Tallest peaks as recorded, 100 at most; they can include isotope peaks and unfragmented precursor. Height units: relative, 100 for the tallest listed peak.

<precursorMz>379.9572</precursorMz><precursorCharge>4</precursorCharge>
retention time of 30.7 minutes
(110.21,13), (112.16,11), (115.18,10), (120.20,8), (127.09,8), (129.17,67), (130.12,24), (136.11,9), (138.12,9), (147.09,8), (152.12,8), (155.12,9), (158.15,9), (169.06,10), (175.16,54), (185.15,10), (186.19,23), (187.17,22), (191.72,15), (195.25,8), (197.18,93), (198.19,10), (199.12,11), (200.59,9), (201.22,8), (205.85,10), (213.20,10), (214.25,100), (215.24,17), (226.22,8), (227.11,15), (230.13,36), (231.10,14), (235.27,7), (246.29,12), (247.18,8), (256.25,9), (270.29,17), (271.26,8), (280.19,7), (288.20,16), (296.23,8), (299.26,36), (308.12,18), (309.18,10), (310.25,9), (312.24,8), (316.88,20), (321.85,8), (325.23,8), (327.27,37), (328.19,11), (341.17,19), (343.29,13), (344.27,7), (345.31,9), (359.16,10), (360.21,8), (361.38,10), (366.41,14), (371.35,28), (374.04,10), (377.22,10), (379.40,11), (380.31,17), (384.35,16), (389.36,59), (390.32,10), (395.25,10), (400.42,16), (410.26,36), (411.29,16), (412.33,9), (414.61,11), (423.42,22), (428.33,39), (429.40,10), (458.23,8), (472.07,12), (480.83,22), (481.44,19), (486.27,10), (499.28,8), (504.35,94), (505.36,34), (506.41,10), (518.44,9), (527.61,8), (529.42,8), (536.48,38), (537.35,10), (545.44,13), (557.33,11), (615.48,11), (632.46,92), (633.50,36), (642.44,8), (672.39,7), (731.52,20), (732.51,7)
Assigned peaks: b2 at 214.25; y4 at 504.35; b2-NH3 at 197.18; y5 at 632.46; y3 at 389.36; y1 at 175.16; b4 at 428.33; b3 at 327.27; y5 iso1 at 633.50; a3 at 299.26; y4 iso1 at 505.36; a2 at 186.19; y7^2 at 423.42; y8^2 at 480.83; y6 at 731.52; y2 at 288.20; y6^2 at 366.41; y9^2 at 545.44; b5 at 557.33; y3 iso1 at 390.32; b4 iso1 at 429.40; y1-NH3 at 158.15; y3^2 at 195.25; b6 at 672.39; y6 iso1 at 732.51
Sequences that fit:
#1 GRLTEDNVKDTLR (0.99)
Molecular formula: C62H109N21O23
Theoretical neutral mass: 1515.8005 Da
Bonds covered: 11 of 12
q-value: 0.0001

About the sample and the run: For digestion, trypsin was used. Which instrument and fragmentation? Orbitrap Fusion and HCD. Expect fragment mass errors of up to 0.5 m/z.